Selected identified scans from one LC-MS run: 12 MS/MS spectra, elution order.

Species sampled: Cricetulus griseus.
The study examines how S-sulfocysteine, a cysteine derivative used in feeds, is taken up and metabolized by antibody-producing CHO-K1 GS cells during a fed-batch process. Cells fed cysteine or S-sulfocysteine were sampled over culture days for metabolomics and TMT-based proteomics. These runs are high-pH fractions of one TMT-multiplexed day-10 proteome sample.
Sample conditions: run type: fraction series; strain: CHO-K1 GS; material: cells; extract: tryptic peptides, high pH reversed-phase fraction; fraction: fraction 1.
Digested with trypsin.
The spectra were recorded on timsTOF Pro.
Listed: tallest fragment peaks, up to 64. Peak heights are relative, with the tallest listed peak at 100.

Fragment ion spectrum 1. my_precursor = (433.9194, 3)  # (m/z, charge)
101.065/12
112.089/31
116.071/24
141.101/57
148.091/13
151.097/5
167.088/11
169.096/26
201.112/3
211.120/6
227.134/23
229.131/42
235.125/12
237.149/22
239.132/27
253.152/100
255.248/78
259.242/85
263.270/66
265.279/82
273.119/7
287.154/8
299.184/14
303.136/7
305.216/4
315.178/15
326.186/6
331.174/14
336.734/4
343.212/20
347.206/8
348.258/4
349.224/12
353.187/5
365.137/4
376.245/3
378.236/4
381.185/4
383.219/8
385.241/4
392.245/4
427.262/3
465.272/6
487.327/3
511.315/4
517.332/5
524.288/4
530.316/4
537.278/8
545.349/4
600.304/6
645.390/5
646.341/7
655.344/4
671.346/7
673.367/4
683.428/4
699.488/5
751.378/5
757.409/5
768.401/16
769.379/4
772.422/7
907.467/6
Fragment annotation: y2-NH3 = 229.131; y3 = 343.212; y7 = 768.401; y6 = 671.346; y3-NH3 = 326.186; y5 = 600.304; y8-NH3 = 907.467; y7-NH3 = 751.378; cleaved tag = 305.216; b4-NH3 = 683.428; a1 = 348.258; b1 = 376.245
Peptide call: (+304.21)-ARPAQEPAR
ID confidence: probable, 90%
Modified residues: a TMTpro tag on the N-terminus; Precursor error: -1.2 ppm; Explained intensity: 12%; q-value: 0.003

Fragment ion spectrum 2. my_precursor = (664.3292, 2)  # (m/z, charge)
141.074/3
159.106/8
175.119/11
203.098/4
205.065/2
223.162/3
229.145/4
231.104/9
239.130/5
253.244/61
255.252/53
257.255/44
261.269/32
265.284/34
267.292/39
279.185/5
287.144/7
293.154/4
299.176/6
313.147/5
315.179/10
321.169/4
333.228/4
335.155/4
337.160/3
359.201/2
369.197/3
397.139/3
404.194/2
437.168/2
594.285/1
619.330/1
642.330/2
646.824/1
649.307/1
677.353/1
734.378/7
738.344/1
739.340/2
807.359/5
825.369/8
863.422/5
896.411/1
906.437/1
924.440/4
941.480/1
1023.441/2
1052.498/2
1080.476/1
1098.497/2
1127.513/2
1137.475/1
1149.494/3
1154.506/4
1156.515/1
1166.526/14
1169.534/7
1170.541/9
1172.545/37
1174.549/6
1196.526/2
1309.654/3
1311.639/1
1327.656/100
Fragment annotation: p = 1327.656; y1 = 175.119; b5 = 825.369; y7 = 734.378; y8 = 863.422; b5-H2O = 807.359; b6 = 924.440; b7 = 1052.498; b6-H2O = 906.437; b2 = 594.285; b4 = 738.344; y6 = 677.353
Peptide call: (+304.21)-C(+57.02)EGSSVQTR
ID confidence: probable, 90%
Modified residues: a TMTpro tag on the N-terminus and carbamidomethylation on C1; Precursor error: -6.3 ppm; Explained intensity: 24%; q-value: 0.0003

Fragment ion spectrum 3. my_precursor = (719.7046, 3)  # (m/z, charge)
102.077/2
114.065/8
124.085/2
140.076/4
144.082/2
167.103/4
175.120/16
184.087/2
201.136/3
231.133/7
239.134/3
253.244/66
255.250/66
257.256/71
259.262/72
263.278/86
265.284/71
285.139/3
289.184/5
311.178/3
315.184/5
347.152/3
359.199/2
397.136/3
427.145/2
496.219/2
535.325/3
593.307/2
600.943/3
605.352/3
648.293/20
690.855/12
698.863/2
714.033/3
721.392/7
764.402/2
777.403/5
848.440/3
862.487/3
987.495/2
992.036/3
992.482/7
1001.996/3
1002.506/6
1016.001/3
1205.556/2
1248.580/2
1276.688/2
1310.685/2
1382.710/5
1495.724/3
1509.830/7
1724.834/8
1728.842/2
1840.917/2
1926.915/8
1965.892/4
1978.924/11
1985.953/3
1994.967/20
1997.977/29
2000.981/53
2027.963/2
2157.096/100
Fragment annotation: p = 2157.096; y5 = 648.293; y1 = 175.120; y9^2 = 690.855; y13 = 1724.834; b5 = 777.403; y10 = 1495.724; b6 = 848.440; p-NH3^3 = 714.033; b3 = 605.352
Peptide call: (+304.21)-QTAGDANK(+304.21)DTQEDR
ID confidence: probable, 90%
Modified residues: a TMTpro tag on the N-terminus and a TMTpro tag on K8; Precursor error: -1.6 ppm; Explained intensity: 20%; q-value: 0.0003

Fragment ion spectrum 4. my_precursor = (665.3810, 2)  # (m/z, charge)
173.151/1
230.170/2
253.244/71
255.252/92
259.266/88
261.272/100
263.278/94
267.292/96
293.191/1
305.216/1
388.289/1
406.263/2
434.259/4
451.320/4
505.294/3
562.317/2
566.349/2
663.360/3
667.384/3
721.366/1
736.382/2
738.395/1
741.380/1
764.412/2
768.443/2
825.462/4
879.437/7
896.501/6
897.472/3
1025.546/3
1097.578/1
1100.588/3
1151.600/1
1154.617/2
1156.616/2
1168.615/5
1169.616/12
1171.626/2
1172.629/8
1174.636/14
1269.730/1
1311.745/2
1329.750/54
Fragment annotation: p = 1329.750; b6 = 879.437; y6 = 896.501; y1 = 451.320; b1 = 434.259; y5 = 825.462; b2 = 505.294; b4 = 663.360; b5 = 764.412; y2 = 566.349; b3 = 562.317; a1 = 406.263; y4 = 768.443; cleaved tag = 305.216
Peptide call: (+304.21)-EAGTTDK(+304.21)
ID confidence: probable, 90%
Modified residues: a TMTpro tag on the N-terminus and a TMTpro tag on K7; Precursor error: +3.1 ppm; Explained intensity: 14%; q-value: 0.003

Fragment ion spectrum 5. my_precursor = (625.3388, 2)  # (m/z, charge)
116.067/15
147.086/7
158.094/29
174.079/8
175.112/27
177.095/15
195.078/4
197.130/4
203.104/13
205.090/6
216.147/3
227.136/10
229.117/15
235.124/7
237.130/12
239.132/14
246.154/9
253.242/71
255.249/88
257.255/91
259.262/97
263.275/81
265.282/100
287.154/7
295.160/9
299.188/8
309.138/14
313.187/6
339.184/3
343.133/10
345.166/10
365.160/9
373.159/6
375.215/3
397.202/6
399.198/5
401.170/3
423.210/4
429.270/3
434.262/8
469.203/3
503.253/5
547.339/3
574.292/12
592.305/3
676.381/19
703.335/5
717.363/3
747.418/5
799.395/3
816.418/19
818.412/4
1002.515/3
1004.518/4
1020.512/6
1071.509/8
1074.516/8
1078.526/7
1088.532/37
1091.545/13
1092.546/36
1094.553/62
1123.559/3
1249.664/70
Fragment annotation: p = 1249.664; y1-NH3 = 158.094; b3 = 676.381; y7 = 816.418; y5 = 574.292; y2 = 246.154; b4 = 747.418; y6 = 703.335; y4 = 503.253; b6 = 1004.518; b2 = 547.339; y7-NH3 = 799.395
Peptide call: (+304.21)-ELEAQEAR
ID confidence: probable, 90%
Modified residues: a TMTpro tag on the N-terminus; Precursor error: -0.3 ppm; Explained intensity: 15%; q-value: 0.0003

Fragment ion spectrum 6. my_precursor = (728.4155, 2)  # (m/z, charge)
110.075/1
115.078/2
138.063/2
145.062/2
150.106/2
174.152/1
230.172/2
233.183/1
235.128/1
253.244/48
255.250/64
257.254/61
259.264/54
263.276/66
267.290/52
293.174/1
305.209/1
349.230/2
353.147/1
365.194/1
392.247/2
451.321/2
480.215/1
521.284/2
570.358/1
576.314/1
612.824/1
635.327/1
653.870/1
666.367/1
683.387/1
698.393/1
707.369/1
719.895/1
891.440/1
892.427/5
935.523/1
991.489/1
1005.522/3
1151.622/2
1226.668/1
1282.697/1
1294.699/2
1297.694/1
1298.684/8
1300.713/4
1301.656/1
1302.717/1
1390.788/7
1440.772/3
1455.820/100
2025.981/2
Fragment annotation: p = 1455.820; b5 = 892.427; b6 = 1005.522; y1 = 451.321; b2 = 521.284; b1 = 392.247; b3 = 635.327; p-NH3^2 = 719.895
Peptide call: (+304.21)-SENQELK(+304.21)
ID confidence: probable, 90%
Modified residues: a TMTpro tag on the N-terminus and a TMTpro tag on K7; Precursor error: -4.2 ppm; Explained intensity: 22%; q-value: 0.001

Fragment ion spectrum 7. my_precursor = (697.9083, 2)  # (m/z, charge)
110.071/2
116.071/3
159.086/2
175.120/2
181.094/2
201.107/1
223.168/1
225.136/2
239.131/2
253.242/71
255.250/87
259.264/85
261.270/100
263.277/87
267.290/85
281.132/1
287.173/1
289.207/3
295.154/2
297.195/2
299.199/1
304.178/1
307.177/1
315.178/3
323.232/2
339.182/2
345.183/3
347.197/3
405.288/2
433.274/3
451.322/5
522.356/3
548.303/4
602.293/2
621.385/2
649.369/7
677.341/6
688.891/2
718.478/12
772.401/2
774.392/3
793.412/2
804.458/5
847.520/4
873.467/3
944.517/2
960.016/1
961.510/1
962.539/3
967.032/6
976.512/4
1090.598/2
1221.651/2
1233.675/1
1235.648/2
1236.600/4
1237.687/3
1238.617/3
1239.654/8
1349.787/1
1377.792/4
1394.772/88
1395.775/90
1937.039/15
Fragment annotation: y4 = 718.478; b3 = 677.341; y1 = 451.322; b2 = 548.303; y5 = 847.520; y2 = 522.356; b4 = 774.392; b1 = 433.274; b5 = 873.467; y6 = 962.539; b6 = 944.517
Peptide call: (+304.21)-QDEPVAK(+304.21)
ID confidence: probable, 90%
Modified residues: a TMTpro tag on the N-terminus and a TMTpro tag on K7; Precursor error: -3.0 ppm; Explained intensity: 5%; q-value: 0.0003

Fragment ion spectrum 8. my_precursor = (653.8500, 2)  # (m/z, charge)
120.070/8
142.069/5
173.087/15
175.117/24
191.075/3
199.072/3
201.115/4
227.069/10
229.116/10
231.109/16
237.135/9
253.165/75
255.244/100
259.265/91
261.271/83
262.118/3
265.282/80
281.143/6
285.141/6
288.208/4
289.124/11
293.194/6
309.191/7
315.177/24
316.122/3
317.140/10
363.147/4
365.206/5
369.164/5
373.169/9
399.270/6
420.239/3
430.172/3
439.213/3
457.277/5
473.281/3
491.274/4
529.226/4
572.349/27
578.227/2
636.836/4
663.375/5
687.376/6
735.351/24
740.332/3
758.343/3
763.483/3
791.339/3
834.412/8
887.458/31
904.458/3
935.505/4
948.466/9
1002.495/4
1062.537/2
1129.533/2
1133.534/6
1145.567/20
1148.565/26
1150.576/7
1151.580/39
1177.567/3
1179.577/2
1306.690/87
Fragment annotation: p = 1306.690; y8 = 887.458; y5 = 572.349; b4 = 735.351; y1 = 175.117; b6 = 948.466; b5 = 834.412; y6 = 687.376; b2 = 491.274; y4 = 473.281; b1 = 420.239
Peptide call: (+304.21)-DAEDVNLAR
ID confidence: probable, 90%
Modified residues: a TMTpro tag on the N-terminus; Precursor error: +0.4 ppm; Explained intensity: 23%; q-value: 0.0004

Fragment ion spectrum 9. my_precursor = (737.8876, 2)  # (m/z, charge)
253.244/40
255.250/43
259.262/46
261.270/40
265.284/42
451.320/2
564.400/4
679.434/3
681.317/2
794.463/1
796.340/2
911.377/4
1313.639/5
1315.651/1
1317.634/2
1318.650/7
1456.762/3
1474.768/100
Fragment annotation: p = 1474.768; y2 = 564.400; b5 = 911.377; y3 = 679.434; y1 = 451.320; b3 = 681.317; b4 = 796.340; y4 = 794.463
Peptide call: (+304.21)-C(+57.02)SEDDLK(+304.21)
ID confidence: probable, 90%
Modified residues: a TMTpro tag on the N-terminus, carbamidomethylation on C1 and a TMTpro tag on K7; Precursor error: -1.6 ppm; Explained intensity: 34%; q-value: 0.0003

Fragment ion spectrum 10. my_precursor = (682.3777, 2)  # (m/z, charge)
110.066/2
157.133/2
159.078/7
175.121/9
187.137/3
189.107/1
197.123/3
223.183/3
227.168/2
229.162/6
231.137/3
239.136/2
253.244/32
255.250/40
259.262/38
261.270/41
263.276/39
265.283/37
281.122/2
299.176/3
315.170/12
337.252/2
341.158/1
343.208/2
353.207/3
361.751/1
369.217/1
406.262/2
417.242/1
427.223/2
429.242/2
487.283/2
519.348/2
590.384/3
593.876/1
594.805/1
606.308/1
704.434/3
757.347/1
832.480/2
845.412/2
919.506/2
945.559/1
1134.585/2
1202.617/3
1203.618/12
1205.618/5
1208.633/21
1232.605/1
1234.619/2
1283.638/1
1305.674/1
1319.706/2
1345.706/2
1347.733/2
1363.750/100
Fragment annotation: p = 1363.750; y1 = 175.121; b4 = 704.434; b3 = 590.384; b1 = 406.262; b2 = 519.348; y7 = 845.412; b5 = 832.480; y6-NH3 = 757.347; b6 = 945.559
Peptide call: (+304.21)-TLANQLEDR
ID confidence: probable, 90%
Modified residues: a TMTpro tag on the N-terminus; Precursor error: -1.4 ppm; Explained intensity: 26%; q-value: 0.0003

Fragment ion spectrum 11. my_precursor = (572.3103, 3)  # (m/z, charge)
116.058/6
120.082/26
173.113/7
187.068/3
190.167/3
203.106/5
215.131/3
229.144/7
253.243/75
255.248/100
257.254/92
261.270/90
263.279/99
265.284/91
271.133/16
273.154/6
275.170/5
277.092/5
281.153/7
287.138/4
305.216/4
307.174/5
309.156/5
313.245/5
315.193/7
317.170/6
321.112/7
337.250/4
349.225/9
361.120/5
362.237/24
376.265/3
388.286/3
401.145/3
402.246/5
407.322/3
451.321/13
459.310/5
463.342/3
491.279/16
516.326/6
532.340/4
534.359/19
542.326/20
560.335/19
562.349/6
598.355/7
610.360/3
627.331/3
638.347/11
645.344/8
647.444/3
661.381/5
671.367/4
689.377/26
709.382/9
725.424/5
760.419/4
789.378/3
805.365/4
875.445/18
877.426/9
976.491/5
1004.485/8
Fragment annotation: b4 = 689.377; b1 = 362.237; b3-H2O = 542.326; y2-CH4SO = 534.359; b3 = 560.335; b6 = 875.445; y1 = 451.321; b7 = 1004.485; y2 = 598.355; a7 = 976.491; a4 = 661.381; a3 = 532.340; b5 = 760.419; cleaved tag = 305.216; b4-H2O = 671.367; y3-CH4SO = 647.444
Peptide call: (+304.21)-GPTEADELM(+15.99)K(+304.21)
ID confidence: probable, 90%
Modified residues: a TMTpro tag on the N-terminus, oxidation on M9 and a TMTpro tag on K10; Precursor error: -0.8 ppm; Explained intensity: 19%; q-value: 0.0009

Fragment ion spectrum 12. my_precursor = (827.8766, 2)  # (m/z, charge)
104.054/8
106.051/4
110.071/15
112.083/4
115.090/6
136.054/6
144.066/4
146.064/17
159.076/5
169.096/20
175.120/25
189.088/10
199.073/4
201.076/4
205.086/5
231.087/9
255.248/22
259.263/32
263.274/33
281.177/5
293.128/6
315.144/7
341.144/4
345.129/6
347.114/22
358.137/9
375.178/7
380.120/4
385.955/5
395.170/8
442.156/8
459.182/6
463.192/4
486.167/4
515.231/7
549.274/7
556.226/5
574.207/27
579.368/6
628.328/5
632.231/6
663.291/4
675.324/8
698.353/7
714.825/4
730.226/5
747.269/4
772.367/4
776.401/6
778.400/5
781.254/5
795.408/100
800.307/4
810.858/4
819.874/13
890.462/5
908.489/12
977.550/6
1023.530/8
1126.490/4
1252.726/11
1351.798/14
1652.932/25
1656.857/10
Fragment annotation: y7 = 795.408; y1 = 175.120; a1 = 146.064; imm. H = 110.071; y8 = 908.489; NQD internal = 358.137; imm. M = 104.054; y9 = 1023.530; y12-NH3^2 = 675.324; y6 = 698.353; DTNQ internal = 459.182; b5 = 632.231; b6-NH3 = 730.226; b4-H2O = 486.167; b6 = 747.269
Peptide call: (+42.01)-MDTNQDLPAIDSHR
ID confidence: probable, 90%
Modified residues: acetylation on the N-terminus; Precursor error: -1.8 ppm; Explained intensity: 35%; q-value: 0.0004